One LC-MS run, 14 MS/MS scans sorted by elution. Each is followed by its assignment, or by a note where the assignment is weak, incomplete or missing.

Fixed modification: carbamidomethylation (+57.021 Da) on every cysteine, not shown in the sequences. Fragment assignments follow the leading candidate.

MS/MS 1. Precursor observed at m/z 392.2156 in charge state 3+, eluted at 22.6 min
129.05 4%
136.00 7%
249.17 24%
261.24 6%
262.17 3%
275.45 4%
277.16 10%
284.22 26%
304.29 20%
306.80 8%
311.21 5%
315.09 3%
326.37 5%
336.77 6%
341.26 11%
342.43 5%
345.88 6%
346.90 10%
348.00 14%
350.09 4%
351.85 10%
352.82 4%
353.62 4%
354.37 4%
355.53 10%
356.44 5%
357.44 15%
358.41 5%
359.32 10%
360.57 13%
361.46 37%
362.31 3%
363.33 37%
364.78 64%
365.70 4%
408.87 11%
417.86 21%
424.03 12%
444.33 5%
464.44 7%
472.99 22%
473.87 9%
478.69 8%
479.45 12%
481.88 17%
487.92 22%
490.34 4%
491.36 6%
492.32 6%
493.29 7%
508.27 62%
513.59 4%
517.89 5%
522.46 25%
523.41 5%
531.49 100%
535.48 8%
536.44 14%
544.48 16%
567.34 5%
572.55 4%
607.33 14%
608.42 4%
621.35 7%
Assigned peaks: none made
Matches: none found

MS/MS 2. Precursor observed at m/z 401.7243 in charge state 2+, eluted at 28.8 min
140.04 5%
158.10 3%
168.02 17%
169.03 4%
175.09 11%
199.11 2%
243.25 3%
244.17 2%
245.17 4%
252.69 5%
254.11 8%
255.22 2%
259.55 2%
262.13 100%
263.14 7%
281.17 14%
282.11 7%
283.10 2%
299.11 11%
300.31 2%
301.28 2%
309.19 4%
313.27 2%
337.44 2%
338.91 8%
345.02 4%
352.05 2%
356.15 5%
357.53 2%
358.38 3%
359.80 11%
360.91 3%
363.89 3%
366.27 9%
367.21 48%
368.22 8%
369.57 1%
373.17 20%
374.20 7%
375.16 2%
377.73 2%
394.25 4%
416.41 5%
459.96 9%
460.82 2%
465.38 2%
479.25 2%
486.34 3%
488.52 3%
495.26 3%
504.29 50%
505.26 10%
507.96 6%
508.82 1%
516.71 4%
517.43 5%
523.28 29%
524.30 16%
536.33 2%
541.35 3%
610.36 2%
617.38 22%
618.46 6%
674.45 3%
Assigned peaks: y1+ +R at 175.09 | y2+ +S at 262.13 | y4+ +IE at 504.29 | y5+ +I at 617.38 | y5++ at 309.19 | y6+ +G at 674.45 | b3+ +QGI at 299.11 | b5+ +IE at 541.35 | y2-NH3+ at 245.17 | y3-H2O+ at 373.17 | y4-H2O+ at 486.34 | b2-H2O+ at 168.02 | b3-H2O+ at 281.17 | b4-H2O+ at 394.25 | b5-H2O+ at 523.28 | y4+ M+1 at 505.26 | y5+ M+1 at 618.46
Matches:
- QGIIESR 0.90
Modified residues: none; Formula: C33H59N11O12; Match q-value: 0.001

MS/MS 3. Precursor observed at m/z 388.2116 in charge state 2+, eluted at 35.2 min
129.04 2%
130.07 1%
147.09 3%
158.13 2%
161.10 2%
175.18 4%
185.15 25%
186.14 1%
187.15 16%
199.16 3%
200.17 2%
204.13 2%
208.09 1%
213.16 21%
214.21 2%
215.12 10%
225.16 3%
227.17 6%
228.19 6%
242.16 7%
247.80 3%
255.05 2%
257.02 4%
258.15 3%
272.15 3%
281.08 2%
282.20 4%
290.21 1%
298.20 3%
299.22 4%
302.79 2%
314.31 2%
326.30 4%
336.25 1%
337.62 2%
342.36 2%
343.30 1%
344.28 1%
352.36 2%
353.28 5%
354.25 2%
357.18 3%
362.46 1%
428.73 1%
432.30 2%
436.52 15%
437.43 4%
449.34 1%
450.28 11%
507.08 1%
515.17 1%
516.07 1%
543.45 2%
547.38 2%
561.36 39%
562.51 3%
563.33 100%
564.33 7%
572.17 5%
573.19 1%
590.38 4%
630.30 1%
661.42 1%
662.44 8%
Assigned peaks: none made
Matches: unidentified

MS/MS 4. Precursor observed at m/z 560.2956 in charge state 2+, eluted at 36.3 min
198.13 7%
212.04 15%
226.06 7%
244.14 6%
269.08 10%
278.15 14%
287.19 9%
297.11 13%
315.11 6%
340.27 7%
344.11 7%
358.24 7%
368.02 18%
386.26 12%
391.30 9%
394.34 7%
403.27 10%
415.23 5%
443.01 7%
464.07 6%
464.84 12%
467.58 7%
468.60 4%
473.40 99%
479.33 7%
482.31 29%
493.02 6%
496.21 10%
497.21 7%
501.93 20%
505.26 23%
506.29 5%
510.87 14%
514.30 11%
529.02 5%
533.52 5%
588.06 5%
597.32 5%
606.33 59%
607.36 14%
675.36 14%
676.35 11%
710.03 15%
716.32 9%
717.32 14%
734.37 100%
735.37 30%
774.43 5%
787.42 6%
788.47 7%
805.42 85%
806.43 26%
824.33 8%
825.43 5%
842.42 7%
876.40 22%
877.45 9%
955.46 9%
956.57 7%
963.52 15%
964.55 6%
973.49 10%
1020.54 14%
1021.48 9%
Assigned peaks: y2+ +MK at 278.15 | y3+ +L at 391.30 | y4+ +N at 505.26 | y5+ +T at 606.33 | y6+ +Q at 734.37 | y7+ +A at 805.42 | y7++ at 403.27 | y8+ +A at 876.40 | y9+ +S at 963.52 | y9++ at 482.31 | y10+ +G at 1020.54 | y10++ at 510.87 | b3+ +VGS at 244.14 | b4+ +A at 315.11 | b5+ +A at 386.26 | b6+ +Q at 514.30 | b9+ +TNL at 842.42 | b10+ +M at 973.49 | y6-NH3+ at 717.32 | y7-H2O+ at 787.42 | y7-NH3+ at 788.47 | y9-H2O++ at 473.40 | y10-H2O++ at 501.93 | b3-H2O+ at 226.06 | b4-H2O+ at 297.11 | b6-H2O+ at 496.21 | b7-H2O+ at 597.32 | b9-H2O+ at 824.33 | b10-H2O+ at 955.46 | a4+ at 287.19 | a5+ at 358.24 | y4+ M+1 at 506.29 | y5+ M+1 at 607.36 | y6+ M+1 at 735.37 | y7+ M+1 at 806.43 | y8+ M+1 at 877.45 | y9+ M+1 at 964.55 | y10+ M+1 at 1021.48
Matches:
- VGSAAQTNLMK 0.99
Modified residues: none; Formula: C46H82N14O16S; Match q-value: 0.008

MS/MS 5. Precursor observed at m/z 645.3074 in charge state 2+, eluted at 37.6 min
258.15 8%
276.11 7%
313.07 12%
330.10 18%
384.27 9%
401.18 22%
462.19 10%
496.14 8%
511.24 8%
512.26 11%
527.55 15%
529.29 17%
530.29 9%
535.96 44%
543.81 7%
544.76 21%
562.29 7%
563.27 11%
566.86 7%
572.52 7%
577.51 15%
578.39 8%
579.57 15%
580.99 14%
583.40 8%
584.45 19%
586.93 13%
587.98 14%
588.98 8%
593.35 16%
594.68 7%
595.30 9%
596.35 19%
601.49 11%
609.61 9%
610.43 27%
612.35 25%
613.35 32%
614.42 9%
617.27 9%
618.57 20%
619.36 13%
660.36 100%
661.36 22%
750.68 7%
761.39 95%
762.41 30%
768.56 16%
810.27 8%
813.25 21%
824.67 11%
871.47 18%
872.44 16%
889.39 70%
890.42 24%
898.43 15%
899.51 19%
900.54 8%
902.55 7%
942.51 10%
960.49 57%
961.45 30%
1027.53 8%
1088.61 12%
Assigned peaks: y2+ +EK at 276.11 | y3+ +W at 462.19 | y4+ +T at 563.27 | y5+ +P at 660.36 | y6+ +T at 761.39 | y7+ +Q at 889.39 | y8+ +A at 960.49 | y9+ +Q at 1088.61 | y9++ at 544.76 | b3+ +NSQ at 330.10 | b4+ +A at 401.18 | b5+ +Q at 529.29 | y2-H2O+ at 258.15 | y7-H2O+ at 871.47 | y8-H2O+ at 942.51 | y9-H2O++ at 535.96 | b3-NH3+ at 313.07 | b5-H2O+ at 511.24 | b5-NH3+ at 512.26 | b6-H2O+ at 612.35 | b8-H2O+ at 810.27 | y5+ M+1 at 661.36 | y6+ M+1 at 762.41 | y7+ M+1 at 890.42 | y8+ M+1 at 961.45
Matches:
- NSQAQTPTWEK 0.99
Modified residues: none; Formula: C55H84N16O20; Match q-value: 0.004

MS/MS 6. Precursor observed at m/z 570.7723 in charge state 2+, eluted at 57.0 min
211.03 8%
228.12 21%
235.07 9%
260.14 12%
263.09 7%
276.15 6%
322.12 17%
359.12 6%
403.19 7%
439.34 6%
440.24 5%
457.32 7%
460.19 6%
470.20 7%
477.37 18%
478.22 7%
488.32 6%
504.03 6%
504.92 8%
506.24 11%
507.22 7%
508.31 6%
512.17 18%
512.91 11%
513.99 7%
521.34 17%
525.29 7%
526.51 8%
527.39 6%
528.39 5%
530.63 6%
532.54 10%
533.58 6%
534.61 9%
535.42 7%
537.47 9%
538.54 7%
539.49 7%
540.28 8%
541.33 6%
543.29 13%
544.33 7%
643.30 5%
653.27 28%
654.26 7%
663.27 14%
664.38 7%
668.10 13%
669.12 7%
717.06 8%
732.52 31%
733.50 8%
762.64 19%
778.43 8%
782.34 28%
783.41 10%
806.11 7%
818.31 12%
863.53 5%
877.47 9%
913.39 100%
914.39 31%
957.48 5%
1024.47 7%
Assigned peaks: y3+ +LDR at 403.19 | y5+ +SY at 653.27 | y6+ +E at 782.34 | y7+ +M at 913.39 | y7++ at 457.32 | y8++ +Q at 521.34 | b2+ +VQ at 228.12 | b3+ +M at 359.12 | b4+ +E at 488.32 | y8-NH3+ at 1024.47 | b2-NH3+ at 211.03 | b4-H2O+ at 470.20 | a4+ at 460.19 | y5+ M+1 at 654.26 | y6+ M+1 at 783.41 | y7+ M+1 at 914.39
Matches:
- VQMESYLDR 0.85
- another sequence or form 0.15
Modified residues: none; Formula: C48H77N13O17S; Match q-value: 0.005

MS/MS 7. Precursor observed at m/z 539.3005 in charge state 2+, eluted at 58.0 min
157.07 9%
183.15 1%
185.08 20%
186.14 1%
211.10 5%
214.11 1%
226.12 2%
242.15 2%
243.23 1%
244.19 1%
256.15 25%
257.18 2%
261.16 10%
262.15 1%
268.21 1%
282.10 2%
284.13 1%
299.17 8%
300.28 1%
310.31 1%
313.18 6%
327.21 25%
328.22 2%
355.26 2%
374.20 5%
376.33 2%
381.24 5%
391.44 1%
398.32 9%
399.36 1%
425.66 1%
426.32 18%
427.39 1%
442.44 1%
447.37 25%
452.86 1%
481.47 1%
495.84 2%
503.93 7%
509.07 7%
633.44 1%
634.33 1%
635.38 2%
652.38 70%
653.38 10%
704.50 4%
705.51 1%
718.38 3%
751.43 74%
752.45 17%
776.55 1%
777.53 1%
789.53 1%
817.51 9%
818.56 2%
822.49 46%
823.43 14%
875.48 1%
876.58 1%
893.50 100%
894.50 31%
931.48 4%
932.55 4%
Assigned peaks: none made
Matches: none found

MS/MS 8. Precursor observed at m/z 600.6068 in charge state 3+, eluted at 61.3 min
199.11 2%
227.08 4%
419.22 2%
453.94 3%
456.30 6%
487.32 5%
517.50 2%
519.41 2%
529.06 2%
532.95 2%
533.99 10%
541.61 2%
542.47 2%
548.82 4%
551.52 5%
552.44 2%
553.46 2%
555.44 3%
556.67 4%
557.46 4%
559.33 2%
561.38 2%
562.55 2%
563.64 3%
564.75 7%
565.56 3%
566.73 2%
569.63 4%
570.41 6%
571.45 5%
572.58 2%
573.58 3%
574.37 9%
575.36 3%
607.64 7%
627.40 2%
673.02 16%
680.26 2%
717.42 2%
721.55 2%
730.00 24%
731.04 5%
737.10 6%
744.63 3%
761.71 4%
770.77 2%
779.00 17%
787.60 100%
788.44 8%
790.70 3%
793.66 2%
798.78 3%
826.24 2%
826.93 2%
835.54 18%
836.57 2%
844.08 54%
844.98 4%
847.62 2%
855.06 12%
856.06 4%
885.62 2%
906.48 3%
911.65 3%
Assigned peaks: none made
Matches: unknown

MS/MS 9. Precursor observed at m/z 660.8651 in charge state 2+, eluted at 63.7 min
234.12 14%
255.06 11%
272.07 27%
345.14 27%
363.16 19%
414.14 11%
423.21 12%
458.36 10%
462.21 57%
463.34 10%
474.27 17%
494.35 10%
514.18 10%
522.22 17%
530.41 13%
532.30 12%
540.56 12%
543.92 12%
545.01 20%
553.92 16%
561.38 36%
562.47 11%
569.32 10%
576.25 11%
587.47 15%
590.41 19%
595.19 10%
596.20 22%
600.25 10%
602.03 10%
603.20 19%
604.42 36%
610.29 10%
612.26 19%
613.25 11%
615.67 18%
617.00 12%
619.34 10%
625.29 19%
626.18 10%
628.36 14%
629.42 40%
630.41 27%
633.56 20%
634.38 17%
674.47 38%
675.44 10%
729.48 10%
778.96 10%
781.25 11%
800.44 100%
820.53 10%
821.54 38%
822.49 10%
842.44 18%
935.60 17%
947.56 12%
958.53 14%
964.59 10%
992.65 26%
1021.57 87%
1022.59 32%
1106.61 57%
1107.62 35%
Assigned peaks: y2+ +SK at 234.12 | y3+ +E at 363.16 | y4+ +V at 462.21 | y5+ +V at 561.38 | y6+ +L at 674.47 | y7+ +F at 821.54 | y8+ +N at 935.60 | y9+ +G at 992.65 | y10+ +N at 1106.61 | y10++ at 553.92 | y11++ +T at 604.42 | b9+ at 958.53 | b6-H2O+ at 629.42 | y4+ M+1 at 463.34 | y5+ M+1 at 562.47 | y6+ M+1 at 675.44 | y7+ M+1 at 822.49 | y10+ M+1 at 1107.62
Matches:
- ITNGNFLVVESK 0.90
Modified residues: none; Formula: C59H97N15O19; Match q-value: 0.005

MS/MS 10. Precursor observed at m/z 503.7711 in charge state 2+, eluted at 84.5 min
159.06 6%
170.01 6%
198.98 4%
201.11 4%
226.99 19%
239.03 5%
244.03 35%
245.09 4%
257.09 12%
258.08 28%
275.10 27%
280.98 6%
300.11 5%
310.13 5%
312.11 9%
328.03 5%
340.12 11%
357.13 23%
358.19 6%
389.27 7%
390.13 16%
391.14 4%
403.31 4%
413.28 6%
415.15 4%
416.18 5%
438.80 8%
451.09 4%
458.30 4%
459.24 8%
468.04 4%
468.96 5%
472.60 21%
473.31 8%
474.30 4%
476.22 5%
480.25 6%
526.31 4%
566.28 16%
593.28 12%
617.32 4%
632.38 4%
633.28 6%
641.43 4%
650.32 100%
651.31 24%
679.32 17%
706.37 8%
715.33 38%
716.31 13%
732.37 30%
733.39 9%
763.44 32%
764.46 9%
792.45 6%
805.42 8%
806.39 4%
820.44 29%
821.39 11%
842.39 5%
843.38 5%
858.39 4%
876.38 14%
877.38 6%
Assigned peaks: y2+ +QK at 275.10 | y3+ +D at 390.13 | y5+ +FL at 650.32 | y6+ +I at 763.44 | y7+ +G at 820.44 | b2+ +WG at 244.03 | b3+ +I at 357.13 | b5+ +FL at 617.32 | b6+ +D at 732.37 | y2-H2O+ at 257.09 | y2-NH3+ at 258.08 | y5-H2O+ at 632.38 | y5-NH3+ at 633.28 | b3-NH3+ at 340.12 | b7-H2O+ at 842.39 | a4+ at 476.22 | b3+ M+1 at 358.19 | y3+ M+1 at 391.14 | y5+ M+1 at 651.31 | b6+ M+1 at 733.39 | y6+ M+1 at 764.46 | y7+ M+1 at 821.39
Matches:
- WGIFLDQK 0.85
- another sequence or form 0.15
Modified residues: none; Formula: C49H71N11O12; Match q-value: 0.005

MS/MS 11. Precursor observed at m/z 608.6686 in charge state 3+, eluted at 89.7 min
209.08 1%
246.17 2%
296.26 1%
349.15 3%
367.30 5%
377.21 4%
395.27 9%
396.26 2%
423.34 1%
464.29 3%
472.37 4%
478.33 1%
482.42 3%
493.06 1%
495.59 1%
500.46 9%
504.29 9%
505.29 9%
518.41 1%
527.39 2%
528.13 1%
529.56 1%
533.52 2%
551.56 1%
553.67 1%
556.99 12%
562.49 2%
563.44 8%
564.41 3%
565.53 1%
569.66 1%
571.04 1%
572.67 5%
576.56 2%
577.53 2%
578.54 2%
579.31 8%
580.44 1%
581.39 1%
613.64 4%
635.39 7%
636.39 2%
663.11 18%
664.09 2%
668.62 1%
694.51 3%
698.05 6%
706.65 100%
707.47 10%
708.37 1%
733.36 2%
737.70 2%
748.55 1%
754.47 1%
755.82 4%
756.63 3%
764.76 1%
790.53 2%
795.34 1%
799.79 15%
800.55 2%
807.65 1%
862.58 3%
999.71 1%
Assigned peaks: y4+ at 472.37 | y5+ +Y at 635.39 | y7+ +NI at 862.58 | y9++ +IH at 556.99 | y10++ +L at 613.64 | y11++ +V at 663.11 | y12++ +S at 706.65 | y13+++ +V at 504.29 | y14++ +S at 799.79 | b4-H2O+ at 395.27 | b7-H2O+ at 694.51 | y8++ or b5+ at 500.46 | b4-H2O+ M+1 at 396.26 | y5+ M+1 at 636.39
Matches:
- EPSVSVLIHNIYPEVK 0.99
Modified residues: none; Formula: C84H134N20O25; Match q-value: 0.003

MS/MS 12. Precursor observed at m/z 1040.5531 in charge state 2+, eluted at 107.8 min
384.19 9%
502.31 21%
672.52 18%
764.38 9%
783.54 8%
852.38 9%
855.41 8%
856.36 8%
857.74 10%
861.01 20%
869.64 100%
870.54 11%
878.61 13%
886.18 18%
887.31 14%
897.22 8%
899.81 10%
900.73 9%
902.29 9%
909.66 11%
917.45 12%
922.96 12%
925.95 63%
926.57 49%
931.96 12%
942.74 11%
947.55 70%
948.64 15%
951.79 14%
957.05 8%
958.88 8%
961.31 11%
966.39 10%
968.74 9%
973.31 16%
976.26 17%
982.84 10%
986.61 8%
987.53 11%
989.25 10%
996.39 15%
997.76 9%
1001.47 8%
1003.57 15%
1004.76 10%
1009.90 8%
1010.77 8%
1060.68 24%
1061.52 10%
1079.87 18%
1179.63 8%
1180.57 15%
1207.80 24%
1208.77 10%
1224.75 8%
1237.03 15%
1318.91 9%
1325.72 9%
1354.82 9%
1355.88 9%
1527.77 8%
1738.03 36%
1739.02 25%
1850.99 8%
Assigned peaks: y4+ at 502.31 | y6+ +GI at 672.52 | y8+ +FQ at 947.55 | y9+ +I at 1060.68 | y10+ +F at 1207.80 | y11+ +F at 1354.82 | y15+ at 1738.03 | y15++ at 869.64 | y16+ +L at 1850.99 | y16++ at 925.95 | y7-NH3+ at 783.54 | b8-H2O+ at 855.41 | b9-NH3+ at 1003.57 | y8+ M+1 at 948.64 | b9-NH3+ M+1 at 1004.76 | y9+ M+1 at 1061.52 | y10+ M+1 at 1208.77 | y11+ M+1 at 1355.88 | y15+ M+1 at 1739.02
Matches:
- TQLPNGDFFIFQGIINQK 0.90
Modified residues: none; Formula: C97H146N24O27; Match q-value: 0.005

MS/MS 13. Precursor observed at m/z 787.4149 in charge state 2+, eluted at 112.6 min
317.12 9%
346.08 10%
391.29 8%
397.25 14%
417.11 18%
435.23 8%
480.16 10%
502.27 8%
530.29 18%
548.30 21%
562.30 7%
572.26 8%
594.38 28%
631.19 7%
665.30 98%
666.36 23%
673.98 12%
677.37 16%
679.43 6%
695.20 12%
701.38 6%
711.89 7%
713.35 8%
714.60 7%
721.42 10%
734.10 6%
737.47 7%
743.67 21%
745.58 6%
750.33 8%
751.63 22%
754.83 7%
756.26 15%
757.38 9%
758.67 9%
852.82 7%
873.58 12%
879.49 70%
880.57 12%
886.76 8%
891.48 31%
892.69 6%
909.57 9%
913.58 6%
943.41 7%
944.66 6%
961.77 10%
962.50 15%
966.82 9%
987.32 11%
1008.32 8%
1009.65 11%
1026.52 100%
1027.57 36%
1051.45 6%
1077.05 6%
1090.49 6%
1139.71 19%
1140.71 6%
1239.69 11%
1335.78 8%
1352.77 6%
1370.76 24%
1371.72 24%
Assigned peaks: none made
Matches: unidentified

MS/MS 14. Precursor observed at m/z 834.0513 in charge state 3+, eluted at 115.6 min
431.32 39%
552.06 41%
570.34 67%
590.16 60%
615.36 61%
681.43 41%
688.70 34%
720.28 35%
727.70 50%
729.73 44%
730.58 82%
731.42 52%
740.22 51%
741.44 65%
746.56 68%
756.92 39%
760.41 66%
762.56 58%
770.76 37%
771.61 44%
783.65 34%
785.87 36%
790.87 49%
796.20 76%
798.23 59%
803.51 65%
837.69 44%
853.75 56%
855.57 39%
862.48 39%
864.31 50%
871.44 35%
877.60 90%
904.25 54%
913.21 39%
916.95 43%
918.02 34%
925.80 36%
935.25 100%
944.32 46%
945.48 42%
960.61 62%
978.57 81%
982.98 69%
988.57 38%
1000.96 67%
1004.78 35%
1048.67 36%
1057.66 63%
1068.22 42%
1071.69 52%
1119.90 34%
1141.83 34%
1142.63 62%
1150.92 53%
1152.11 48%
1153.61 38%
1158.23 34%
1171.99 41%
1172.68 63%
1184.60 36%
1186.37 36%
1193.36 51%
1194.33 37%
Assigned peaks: none made
Matches: none found

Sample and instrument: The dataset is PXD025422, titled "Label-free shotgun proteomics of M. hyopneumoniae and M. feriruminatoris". Species listed for the study: Mesomycoplasma hyopneumoniae 232 and Mycoplasma feriruminatoris. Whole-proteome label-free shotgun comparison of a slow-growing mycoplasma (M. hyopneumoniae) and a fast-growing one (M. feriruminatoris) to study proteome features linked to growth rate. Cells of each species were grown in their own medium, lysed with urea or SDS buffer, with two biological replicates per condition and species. Washed cell pellets lysed in urea or SDS (FASP) buffer, reduced, alkylated, digested with Lys-C then trypsin, C18 desalted; nanoLC C18 120 min gradient on LTQ-Orbitrap Velos Pro, positive DDA top-20 CID. The protease here was trypsin. The spectra come from LTQ Orbitrap Velos, and fragmentation was by CID. Fragment tolerance: 0.5 m/z.